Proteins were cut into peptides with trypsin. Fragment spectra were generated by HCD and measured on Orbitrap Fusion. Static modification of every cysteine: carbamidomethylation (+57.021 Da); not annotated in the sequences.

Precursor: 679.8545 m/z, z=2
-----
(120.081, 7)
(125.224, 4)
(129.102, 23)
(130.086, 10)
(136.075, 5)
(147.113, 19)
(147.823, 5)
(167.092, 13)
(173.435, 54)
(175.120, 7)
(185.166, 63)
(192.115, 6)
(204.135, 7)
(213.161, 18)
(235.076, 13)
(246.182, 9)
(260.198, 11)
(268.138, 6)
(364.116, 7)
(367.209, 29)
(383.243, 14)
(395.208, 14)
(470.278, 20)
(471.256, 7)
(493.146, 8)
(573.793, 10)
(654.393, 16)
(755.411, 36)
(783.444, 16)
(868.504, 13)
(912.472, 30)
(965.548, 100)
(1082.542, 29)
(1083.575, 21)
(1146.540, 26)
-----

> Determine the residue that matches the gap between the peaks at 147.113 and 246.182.
Peak-to-peak difference 99.069; matches valine (V), residue mass 99.068.

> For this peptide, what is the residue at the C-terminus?
Lysine, written K.

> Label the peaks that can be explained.
129.102 = y1-H2O, 130.086 = y1-NH3, 147.113 = y1, 185.166 = a2, 213.161 = b2, 246.182 = y2, 364.116 = int. SM(ox)E, 383.243 = y3, 470.278 = y4, 654.393 = y6, 783.444 = y7, 912.472 = y8, 1146.540 = y10

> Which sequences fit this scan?
IVSM(ox)EEAISHVK [99%]

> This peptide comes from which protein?
3-oxoacid CoA-transferase, A subunit (ctfA, D5RCS0), residues 5 to 16.